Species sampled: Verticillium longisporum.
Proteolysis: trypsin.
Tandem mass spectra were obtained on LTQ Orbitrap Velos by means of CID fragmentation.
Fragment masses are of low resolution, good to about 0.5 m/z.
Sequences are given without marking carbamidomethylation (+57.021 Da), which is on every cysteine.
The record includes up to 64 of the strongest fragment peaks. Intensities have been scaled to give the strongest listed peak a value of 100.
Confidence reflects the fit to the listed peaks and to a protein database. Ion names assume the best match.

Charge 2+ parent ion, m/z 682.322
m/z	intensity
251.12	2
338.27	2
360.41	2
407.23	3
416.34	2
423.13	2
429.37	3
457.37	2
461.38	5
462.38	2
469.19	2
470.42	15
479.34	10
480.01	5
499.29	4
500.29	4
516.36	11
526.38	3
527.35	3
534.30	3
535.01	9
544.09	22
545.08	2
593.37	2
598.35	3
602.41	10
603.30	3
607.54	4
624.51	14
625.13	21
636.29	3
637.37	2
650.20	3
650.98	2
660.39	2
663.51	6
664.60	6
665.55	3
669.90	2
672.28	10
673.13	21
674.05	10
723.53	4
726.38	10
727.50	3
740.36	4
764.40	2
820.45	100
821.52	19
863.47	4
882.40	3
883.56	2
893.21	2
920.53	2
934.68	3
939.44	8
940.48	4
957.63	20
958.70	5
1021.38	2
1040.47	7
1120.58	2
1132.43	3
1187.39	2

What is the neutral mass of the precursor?
1362.629 Da, obtained as 2 × (m/z − 1.00728).

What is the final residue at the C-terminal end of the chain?
R (arginine).

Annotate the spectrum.
a2: 251.12
y4: 360.41
b3: 407.23
y5: 461.38
y5 13C: 462.38
y9-H2O(2+): 470.42
y9(2+): 479.34
a4: 516.36
b4-H2O: 526.38
y6-NH3: 607.54
y6: 624.51
y11(2+): 625.13
precursor-H2O(2+): 673.13
b6: 740.36
y8: 820.45
y8 13C: 821.52
y9-H2O: 939.44
y9: 957.63
y9 13C: 958.70
b10: 1132.43

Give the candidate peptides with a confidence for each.
DYQHPVYTAGGR
Estimated confidence: 99%

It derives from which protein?
Ecp2 effector protein-like domain-containing protein (HYQ45_001382, A0A8I2ZZF3), residues 66 to 77; the same sequence is also encoded elsewhere (other genes: 1).

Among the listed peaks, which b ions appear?
b3, b6 and b10.